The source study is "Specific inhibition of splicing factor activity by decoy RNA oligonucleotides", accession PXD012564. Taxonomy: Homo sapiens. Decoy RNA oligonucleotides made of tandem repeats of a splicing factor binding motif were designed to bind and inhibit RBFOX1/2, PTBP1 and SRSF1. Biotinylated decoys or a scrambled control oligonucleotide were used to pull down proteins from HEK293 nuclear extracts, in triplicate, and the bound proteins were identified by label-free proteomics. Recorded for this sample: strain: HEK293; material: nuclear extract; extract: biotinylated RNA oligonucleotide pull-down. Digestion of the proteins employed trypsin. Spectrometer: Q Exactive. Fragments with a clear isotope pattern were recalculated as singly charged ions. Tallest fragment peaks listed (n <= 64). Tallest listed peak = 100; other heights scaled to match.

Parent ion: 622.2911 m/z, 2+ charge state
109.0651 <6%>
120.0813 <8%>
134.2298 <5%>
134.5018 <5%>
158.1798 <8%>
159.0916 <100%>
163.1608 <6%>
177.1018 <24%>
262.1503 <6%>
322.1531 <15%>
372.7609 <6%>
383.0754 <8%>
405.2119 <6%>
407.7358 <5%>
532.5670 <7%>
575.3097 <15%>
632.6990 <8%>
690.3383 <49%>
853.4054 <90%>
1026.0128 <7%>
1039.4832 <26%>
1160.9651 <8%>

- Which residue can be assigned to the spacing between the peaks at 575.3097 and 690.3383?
  Gap 115.0286: aspartate (D), residue mass 115.0269.

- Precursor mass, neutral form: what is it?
  1242.568 Da [(m/z − 1.00728) × 2].

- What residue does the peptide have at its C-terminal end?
  R, that is, arginine.

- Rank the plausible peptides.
  GFWYDAEISR
ID confidence: confident

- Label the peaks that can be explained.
  y2 262.1503
y5 575.3097
y6 690.3383
y7 853.4054
y8 1039.4832
a2 177.1018
immonium F 120.0813
immonium W 159.0916